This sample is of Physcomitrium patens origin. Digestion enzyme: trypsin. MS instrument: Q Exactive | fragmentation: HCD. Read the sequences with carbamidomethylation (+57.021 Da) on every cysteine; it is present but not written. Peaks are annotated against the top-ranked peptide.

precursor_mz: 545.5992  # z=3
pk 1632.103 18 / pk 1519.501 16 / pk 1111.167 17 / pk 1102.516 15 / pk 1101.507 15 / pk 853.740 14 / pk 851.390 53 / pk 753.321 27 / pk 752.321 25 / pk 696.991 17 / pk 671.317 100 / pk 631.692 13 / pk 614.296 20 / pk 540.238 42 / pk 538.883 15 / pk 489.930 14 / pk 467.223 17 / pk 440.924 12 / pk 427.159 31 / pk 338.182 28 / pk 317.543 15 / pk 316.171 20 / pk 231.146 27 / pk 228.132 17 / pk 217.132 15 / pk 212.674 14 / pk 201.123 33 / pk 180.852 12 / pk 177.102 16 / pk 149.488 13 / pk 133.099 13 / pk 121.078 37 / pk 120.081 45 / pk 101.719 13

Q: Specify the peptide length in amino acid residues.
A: It contains 14 residues.

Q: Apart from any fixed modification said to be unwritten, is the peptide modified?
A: The answer is no.

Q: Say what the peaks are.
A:
mz,ion
120.081,immonium F
338.182,y2
427.159,b4
467.223,y3
540.238,b5
614.296,y4
671.317,y5
752.321,b7
851.390,b8

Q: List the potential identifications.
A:
  DSSHIPDVIGFEYR 99%

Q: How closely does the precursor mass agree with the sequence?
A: Using the theoretical m/z of 545.5985, one obtains an error of +1.3 ppm.

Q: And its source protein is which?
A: Phosphatidic acid phosphatase type 2/haloperoxidase domain-containing protein (LOC112293688, A9RL46), residues 203 to 216 (not unique: other genes encoding it, 1).

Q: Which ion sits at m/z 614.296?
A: The signal at m/z 614.296 corresponds to y4, namely the last 4 residues (FEYR), charge 1+.

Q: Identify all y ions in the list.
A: y2, y3, y4 and y5.